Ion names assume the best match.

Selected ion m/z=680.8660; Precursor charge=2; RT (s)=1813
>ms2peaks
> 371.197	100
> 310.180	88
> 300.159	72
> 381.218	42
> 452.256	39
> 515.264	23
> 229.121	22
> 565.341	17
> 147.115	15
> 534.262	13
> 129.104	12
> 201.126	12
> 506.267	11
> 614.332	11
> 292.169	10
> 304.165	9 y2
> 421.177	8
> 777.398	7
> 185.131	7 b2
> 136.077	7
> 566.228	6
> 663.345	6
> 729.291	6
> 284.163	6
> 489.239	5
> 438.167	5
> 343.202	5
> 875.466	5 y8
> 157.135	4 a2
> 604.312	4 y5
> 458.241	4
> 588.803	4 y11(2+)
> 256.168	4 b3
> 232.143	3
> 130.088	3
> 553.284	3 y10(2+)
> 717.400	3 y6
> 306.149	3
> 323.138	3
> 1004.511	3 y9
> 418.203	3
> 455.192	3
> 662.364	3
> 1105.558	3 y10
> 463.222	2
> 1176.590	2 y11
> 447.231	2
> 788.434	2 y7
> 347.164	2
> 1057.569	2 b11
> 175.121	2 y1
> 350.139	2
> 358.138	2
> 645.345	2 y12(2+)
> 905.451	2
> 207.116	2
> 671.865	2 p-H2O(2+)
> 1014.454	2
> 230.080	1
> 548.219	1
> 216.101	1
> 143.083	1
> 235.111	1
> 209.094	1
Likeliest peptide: ALATESAIGKDER
Est. probability: 0.90
Lower-ranked matches: none found
Mods: none; Calculated monoisotopic mass: 1359.6994 Da; Precursor mass error: +13.2 ppm; Matched intensity: 9%; Bond coverage: 10 of 12; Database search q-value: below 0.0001; Neutral mass: 1359.717 Da; Residues whose order the peaks leave open: G9-D11
Likely also present: EPNDQYVGPEGR (2+, m/z 680.82): 232.143 [y2] | 458.241 [y4] | 515.264 [y5] | 614.332 [y6] | 777.398 [y7]

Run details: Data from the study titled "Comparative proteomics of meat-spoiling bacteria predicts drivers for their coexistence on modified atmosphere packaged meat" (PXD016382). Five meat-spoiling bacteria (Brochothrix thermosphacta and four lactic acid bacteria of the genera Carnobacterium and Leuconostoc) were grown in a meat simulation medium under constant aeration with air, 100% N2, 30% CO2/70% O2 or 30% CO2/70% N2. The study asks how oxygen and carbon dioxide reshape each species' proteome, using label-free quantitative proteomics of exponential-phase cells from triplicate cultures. Sample conditions: material: bacterial cells; medium: meat simulation medium; time: exponential growth phase. Proteins were subjected to digestion with trypsin. The spectra come from Q Exactive HF-X, and fragmentation was by HCD.